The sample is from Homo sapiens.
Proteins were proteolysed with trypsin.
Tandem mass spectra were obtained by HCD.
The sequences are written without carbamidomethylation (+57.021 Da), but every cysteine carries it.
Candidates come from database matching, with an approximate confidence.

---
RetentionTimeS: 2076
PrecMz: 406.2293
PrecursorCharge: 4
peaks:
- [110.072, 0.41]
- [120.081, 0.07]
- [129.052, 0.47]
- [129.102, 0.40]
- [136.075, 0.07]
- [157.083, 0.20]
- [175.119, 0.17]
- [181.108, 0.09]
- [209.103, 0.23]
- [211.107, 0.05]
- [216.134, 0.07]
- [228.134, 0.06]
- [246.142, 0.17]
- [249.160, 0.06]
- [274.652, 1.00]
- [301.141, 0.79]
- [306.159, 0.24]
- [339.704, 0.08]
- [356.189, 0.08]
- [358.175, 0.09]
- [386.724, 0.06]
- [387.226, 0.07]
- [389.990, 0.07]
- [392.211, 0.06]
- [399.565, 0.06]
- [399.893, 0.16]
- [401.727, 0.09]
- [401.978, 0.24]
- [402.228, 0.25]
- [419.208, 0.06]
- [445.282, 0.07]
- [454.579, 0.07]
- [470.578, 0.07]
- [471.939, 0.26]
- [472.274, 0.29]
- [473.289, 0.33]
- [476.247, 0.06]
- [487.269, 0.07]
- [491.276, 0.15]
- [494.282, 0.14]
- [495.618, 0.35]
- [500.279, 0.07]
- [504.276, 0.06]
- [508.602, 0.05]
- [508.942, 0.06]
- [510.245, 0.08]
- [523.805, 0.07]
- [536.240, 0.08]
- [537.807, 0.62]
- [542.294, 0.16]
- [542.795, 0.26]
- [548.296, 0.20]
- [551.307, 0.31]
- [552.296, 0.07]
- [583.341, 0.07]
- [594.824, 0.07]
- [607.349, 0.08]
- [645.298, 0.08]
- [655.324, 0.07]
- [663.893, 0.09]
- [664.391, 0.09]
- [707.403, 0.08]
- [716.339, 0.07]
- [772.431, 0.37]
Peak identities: 110.072 = imm H | 175.119 = y1 | 181.108 = a2 | 209.103 = b2 | 246.142 = y4^2 | 274.652 = y5^2 | 306.159 = y2 | 339.704 = b6^2 | 401.727 = precursor-H2O^4 | 401.978 = precursor-NH3^4 | 402.228 = precursor-NH3^4+i | 471.939 = y13^3 | 472.274 = y13^3+i | 473.289 = b9^2 | 491.276 = y4 | 495.618 = y14^3 | 537.807 = b10^2 | 542.294 = y10-NH3^2 | 548.296 = y5 | 594.824 = b12^2 | 607.349 = y11^2 | 663.893 = y12^2 | 664.391 = y12^2+i | 707.403 = y13^2 | 716.339 = y7-H2O
Best match: HASLIRPLGEGGKMR
Probability correct: 99%
Formula: C69H120N24O19S; Intensity explained: 53%; Bonds covered: 11 of 14; Protein: Conserved oligomeric Golgi complex subunit 5 (COG5, Q9UP83); Residues: 707-721; Species: Homo sapiens; Order not shown by the fragments: I5-R6, P7-G9